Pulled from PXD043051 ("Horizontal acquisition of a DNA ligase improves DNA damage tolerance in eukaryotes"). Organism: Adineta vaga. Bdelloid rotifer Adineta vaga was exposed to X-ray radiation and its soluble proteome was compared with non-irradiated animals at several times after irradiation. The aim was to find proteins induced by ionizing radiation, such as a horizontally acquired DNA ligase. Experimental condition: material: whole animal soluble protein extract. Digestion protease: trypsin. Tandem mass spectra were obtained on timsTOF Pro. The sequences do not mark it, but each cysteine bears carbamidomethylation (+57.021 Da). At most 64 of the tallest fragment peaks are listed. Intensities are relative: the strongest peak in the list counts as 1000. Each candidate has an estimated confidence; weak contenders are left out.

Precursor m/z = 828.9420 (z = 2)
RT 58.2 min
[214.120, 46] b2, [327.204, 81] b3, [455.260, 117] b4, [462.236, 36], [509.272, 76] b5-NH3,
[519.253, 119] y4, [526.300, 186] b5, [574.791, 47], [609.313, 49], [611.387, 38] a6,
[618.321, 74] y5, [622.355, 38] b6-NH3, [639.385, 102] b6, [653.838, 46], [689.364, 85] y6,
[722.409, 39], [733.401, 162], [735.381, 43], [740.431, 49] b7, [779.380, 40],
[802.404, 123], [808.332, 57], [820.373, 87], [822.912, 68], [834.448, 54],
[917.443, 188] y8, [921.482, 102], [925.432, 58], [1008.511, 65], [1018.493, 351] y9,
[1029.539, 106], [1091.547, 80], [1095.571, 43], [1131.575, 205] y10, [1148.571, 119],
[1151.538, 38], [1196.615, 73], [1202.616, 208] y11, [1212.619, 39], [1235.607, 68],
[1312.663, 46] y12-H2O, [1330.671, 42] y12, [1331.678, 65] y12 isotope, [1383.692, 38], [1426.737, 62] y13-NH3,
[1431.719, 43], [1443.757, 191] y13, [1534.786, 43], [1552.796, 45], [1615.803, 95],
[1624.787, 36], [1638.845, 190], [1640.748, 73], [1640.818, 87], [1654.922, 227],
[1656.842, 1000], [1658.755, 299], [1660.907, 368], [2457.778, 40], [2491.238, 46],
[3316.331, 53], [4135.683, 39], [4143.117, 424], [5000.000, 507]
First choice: NVLQALTNNAVNETR, 99%
Modifications: none
Molecular formula: C68H117N23O25
Calculated monoisotopic mass: 1655.8591 Da
Precursor error: +6.2 ppm
Matched intensity: 31%
Cleavages seen: 9 of 14
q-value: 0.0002
Precursor neutral mass: 1655.869 Da
Order not shown by the fragments: N1-V2, N12-R15